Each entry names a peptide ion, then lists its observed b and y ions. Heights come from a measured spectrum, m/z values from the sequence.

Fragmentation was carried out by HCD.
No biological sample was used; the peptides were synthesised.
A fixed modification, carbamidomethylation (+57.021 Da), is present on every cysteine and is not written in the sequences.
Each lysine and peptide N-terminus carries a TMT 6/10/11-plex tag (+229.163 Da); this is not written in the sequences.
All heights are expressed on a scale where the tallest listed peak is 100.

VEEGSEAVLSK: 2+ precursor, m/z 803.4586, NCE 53
(329.239 100) b1
(376.276 20) y1
(458.281 79) b2
(463.308 27) y2
(576.392 9) y3
(587.324 36) b3
(644.345 34) b4
(675.460 4) y4
(731.377 36) b5
(860.420 49) b6
(931.457 17) b7

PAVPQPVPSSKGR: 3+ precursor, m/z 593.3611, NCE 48
(175.119 7) y1
(232.140 2) y2
(327.223 2) b1
(398.260 72) b2
(430.761 6) y6 2+
(497.328 100) b3
(528.822 2) y8 2+
(594.381 2) b4
(641.377 1) y10 2+
(676.430 1) y4
(722.440 16) b5
(763.462 2) y5
(860.515 18) y6
(1056.636 7) y8
(1281.748 4) y10

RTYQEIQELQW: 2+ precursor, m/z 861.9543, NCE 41
(205.097 16) y1
(386.271 13) b1
(446.240 4) y3
(454.245 100) b5 2+
(487.319 6) b2
(510.787 33) b6 2+
(574.817 80) b7 2+
(639.338 34) b8 2+
(650.382 13) b3
(695.880 3) b9 2+
(778.441 19) b4
(816.425 4) y6
(907.484 94) b5
(1020.568 33) b6
(1148.626 24) b7
(1277.669 40) b8

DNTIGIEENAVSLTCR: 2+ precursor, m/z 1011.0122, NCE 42
(175.119 54) y1
(335.150 19) y2
(345.197 100) b1
(436.197 15) y3
(459.240 67) b2
(549.281 10) y4
(560.288 84) b3
(636.313 16) y5
(673.372 36) b4
(730.393 69) b5
(735.382 8) y6
(806.419 9) y7
(843.477 25) b6
(920.462 14) y8
(972.520 14) b7
(1049.504 11) y9
(1101.562 7) b8
(1178.547 6) y10
(1215.605 5) b9
(1286.643 4) b10
(1291.631 3) y11
(1348.653 12) y12
(1461.737 3) y13
(1562.784 1) y14
(1676.827 3) y15

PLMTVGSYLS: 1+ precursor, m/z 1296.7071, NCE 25
(440.307 24) b2
(571.348 42) b3
(672.395 49) b4
(771.464 83) b5
(828.485 31) b6
(915.517 48) b7
(1078.580 65) b8
(1191.665 100) b9

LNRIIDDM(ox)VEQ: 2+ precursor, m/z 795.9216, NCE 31
(147.076 17) y1
(276.119 6) y2
(343.254 3) b1
(375.187 2) y3
(420.287 4) b5 2+
(457.297 1) b2
(477.800 46) b6 2+
(522.223 1) y4
(535.314 100) b7 2+
(608.831 30) b8 2+
(613.398 5) b3
(658.366 15) b9 2+
(722.887 46) b10 2+
(726.482 3) b4
(839.566 6) b5
(954.593 13) b6
(1069.620 17) b7
(1216.656 5) b8
(1248.589 2) y10
(1315.724 4) b9
(1444.767 4) b10

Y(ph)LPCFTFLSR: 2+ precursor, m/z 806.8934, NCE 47
(175.119 43) y1
(262.151 14) y2
(375.235 6) y3
(473.200 100) b1
(522.303 10) y4
(586.284 73) b2
(623.351 6) y5
(683.337 4) b3
(770.420 8) y6
(843.367 17) b4
(930.450 4) y7
(990.436 3) b5
(1027.503 12) y8
(1140.587 2) y9

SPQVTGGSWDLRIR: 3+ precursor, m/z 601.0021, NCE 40
(175.119 47) y1
(222.656 3) y3 2+
(279.198 100) y4 2+
(288.203 16) y2
(317.202 55) b1
(336.711 4) y5 2+
(414.255 1) b2
(429.751 3) y6 2+
(444.304 3) y3
(473.267 4) y7 2+
(501.778 3) y8 2+
(530.288 8) y9 2+
(542.314 94) b3
(557.388 26) y4
(580.812 9) y10 2+
(630.346 6) y11 2+
(641.382 26) b4
(672.415 7) y5
(694.376 5) y12 2+
(742.430 8) b5
(742.902 32) y13 2+
(757.402 8) b12 2+
(799.451 6) b6
(813.944 5) b13 2+
(856.473 6) b7
(943.505 10) b8
(945.526 2) y7
(1002.548 4) y8
(1059.569 9) y9
(1160.617 9) y10
(1244.611 11) b10
(1259.686 4) y11
(1357.695 1) b11
(1387.744 1) y12

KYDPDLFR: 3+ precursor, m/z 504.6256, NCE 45
(175.119 82) y1
(294.218 11) b1 2+
(322.187 10) y2
(375.749 8) b2 2+
(433.263 100) b3 2+
(435.271 83) y3
(481.789 3) b4 2+
(539.303 51) b5 2+
(550.298 6) y4
(587.428 3) b1
(647.351 95) y5
(865.518 3) b3
(925.441 2) y7
(1077.598 2) b5

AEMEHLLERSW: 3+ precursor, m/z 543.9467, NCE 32
(205.097 1) y1
(292.129 1) y2
(414.200 40) b5 2+
(430.250 8) b2
(448.230 3) y3
(470.742 14) b6 2+
(527.284 2) b7 2+
(561.290 11) b3
(577.273 13) y4
(591.805 1) b8 2+
(690.357 100) y5
(803.441 34) y6
(827.392 8) b5
(940.500 5) y7